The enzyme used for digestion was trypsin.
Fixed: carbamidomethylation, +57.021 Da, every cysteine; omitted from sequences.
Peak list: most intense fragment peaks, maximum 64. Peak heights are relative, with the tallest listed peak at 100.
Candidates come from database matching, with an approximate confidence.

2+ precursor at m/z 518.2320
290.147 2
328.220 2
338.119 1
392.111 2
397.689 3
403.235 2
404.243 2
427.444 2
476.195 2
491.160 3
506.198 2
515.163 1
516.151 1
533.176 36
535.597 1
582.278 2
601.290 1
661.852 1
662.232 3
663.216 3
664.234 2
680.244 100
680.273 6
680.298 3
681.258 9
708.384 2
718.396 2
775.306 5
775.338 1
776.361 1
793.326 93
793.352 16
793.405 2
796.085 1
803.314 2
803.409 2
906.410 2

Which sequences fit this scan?
EILFY(+79.97)DR
Reliability: very strong

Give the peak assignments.
290.15 = y2, 328.22 = a3, 515.16 = y3-H2O, 516.15 = y3-NH3, 533.18 = y3, 662.23 = y4-H2O, 663.22 = y4-NH3, 680.24 = y4, 775.31 = y5-H2O, 793.33 = y5, 906.41 = y6

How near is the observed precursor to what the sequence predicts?
Expected m/z 518.2310; deviation +2.0 ppm.

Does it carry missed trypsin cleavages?
No missed sites.